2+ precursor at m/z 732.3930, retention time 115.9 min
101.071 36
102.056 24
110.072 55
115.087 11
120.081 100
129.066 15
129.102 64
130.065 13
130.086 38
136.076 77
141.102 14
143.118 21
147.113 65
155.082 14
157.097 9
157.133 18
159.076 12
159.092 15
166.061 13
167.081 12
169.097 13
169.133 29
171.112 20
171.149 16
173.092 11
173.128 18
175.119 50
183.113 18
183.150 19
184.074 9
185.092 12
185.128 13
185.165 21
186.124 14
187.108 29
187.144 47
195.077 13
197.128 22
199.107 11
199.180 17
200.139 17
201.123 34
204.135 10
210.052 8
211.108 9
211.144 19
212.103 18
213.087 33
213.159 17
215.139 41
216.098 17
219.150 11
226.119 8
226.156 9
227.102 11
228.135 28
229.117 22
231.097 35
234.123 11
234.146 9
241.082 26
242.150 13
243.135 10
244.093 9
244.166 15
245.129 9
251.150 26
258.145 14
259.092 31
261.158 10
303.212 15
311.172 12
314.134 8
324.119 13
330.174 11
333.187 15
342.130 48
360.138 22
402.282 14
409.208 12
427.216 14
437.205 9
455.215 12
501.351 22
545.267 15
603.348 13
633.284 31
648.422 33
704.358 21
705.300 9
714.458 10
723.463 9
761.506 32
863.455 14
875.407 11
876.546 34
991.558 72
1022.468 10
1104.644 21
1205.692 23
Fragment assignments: 147.113 y1; 303.212 y2; 402.282 y3; 501.351 y4; 648.422 y5; 761.506 y6; 991.558 y8; 1104.644 y9; 1205.692 y10; 603.348 y10^2; 259.092 b2; 360.138 b3; 129.102 y1-18; 130.086 y1-17; 241.082 b2-18; 342.130 b3-18; 455.215 b4-18; 102.056 a1; 231.097 a2; 120.081 Imm-F
Likeliest peptide: EETIDDLFVVRK (prob. 99%)
Mods: none
Elemental formula: C65H106N16O22
Theoretical neutral mass: 1462.7668 Da
Mass error: +3.2 ppm
Bonds covered: 9 of 11
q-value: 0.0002
Measured neutral mass: 1462.771 Da
Order not fixed by the main ion series: none

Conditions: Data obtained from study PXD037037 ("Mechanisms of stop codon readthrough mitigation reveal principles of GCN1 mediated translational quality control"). Organisms in this study: Caenorhabditis elegans and Homo sapiens. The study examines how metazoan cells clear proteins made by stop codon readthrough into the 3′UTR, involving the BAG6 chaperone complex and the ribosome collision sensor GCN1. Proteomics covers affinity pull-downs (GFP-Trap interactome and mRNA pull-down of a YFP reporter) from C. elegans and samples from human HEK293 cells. The enzyme used for digestion was trypsin. The fragmentation method was HCD, and the measurements were made on Q Exactive HF.